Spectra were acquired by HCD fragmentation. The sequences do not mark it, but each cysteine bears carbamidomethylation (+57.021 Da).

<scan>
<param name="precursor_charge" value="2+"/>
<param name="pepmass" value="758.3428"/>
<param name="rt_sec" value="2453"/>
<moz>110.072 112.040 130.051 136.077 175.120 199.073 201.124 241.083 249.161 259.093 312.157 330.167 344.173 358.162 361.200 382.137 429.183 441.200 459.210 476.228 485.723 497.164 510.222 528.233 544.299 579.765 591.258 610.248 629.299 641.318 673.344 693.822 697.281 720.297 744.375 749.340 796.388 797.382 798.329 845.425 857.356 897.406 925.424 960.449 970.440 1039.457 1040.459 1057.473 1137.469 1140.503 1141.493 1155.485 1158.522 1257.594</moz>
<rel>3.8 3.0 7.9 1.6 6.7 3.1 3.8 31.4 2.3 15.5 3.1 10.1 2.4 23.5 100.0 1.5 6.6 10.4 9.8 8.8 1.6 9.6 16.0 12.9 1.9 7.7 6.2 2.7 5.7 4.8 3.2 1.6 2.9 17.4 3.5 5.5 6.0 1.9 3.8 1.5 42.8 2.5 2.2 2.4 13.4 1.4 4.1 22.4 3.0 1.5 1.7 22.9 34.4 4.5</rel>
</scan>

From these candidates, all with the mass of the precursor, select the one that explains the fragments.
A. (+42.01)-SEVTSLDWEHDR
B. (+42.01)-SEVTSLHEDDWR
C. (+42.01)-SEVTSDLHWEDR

Selected: B, (+42.01)-SEVTSLHEDDWR.

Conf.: near certain, 99%
Peak identities: 361.200: y2, 857.356: y6, 1158.522: y9, 241.083: b2-H2O, 358.162: b3, 1155.485: b10, 1057.473: y8, 720.297: y5, 259.093: b2, 970.440: y7, 528.233: b5-H2O, 441.200: b4-H2O, 330.167: a3, 459.210: b4, 497.164: int. HEDD, 476.228: y3, 130.051: b1, 579.765: y9^2, 175.120: y1, 429.183: y6^2, 591.258: y4, 796.388: b7, 629.299: y10^2, 749.340: parent-H2O^2, 641.318: b6-H2O, 1257.594: y10, 1040.459: b9, 201.124: int. VT, 110.072: Imm-H, 1137.469: b10-H2O, 344.173: y2-NH3, 925.424: b8, 1141.493: y9-NH3, 485.723: y7^2, 693.822: y11^2, 382.137: int. HED, 1140.503: y9-H2O, 1039.457: y8-H2O